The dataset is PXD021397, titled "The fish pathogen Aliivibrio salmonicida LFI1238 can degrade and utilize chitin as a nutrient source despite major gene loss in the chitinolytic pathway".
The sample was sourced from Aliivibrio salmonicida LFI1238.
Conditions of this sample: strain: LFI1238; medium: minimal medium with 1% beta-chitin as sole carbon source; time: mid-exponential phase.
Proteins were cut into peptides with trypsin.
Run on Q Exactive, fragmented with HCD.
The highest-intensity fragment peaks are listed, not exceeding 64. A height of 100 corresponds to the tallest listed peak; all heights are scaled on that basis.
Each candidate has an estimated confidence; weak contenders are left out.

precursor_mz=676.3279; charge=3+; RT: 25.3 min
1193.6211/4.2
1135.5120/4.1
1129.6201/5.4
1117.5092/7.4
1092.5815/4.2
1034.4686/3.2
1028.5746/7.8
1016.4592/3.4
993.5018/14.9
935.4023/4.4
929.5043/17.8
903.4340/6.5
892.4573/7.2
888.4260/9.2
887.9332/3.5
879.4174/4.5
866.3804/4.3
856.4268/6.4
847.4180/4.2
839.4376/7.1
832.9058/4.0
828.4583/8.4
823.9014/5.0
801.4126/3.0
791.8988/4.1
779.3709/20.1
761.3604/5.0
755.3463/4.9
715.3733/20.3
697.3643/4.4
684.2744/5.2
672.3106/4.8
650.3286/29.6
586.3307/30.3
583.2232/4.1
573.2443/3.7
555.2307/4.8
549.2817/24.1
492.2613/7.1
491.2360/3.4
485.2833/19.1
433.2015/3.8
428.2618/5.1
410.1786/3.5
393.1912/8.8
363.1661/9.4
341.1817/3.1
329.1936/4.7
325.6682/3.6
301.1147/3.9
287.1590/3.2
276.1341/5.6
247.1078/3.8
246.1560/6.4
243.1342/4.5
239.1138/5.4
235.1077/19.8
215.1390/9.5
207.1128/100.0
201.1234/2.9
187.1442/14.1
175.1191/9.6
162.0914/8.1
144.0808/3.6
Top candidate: SFQYGNHTVTLETGVM(ox)AR
Probability: 0.99
Close rivals: none
PTMs: oxidation on M16
Bonds covered: 13 of 17
Protein match: Polyribonucleotide nucleotidyltransferase (pnp, B6ENE6)
Position in protein: 9-26
Taxon: Aliivibrio salmonicida
Precursor neutral mass: 2025.962 Da
Order taken from the database: S1-F2, Y4-H7
Interpreted peaks: 175.1191 (y1), 187.1442 (int. TL-CO), 201.1234 (int. TV), 207.1128 (a2), 215.1390 (int. TL), 235.1077 (b2), 239.1138 (int. HT), 243.1342 (int. LE), 246.1560 (y2), 276.1341 (int. FQ), 325.6682 (y6(2+)), 329.1936 (y3-CH4SO), 363.1661 (b3), 393.1912 (y3), 410.1786 (int. GNHT), 428.2618 (y4-CH4SO), 485.2833 (y5-CH4SO), 492.2613 (y4), 549.2817 (y5), 586.3307 (y6-CH4SO), 650.3286 (y6), 715.3733 (y7-CH4SO), 761.3604 (y7-H2O), 779.3709 (y7), 823.9014 (y15-H2O(2+)), 828.4583 (y8-CH4SO), 832.9058 (y15(2+)), 887.9332 (y16-H2O(2+)), 888.4260 (y16-NH3(2+)), 892.4573 (y8), 929.5043 (y9-CH4SO), 935.4023 (b8), 993.5018 (y9), 1016.4592 (b9-H2O), 1028.5746 (y10-CH4SO), 1034.4686 (b9), 1092.5815 (y10), 1117.5092 (b10-H2O), 1129.6201 (y11-CH4SO), 1135.5120 (b10), 1193.6211 (y11)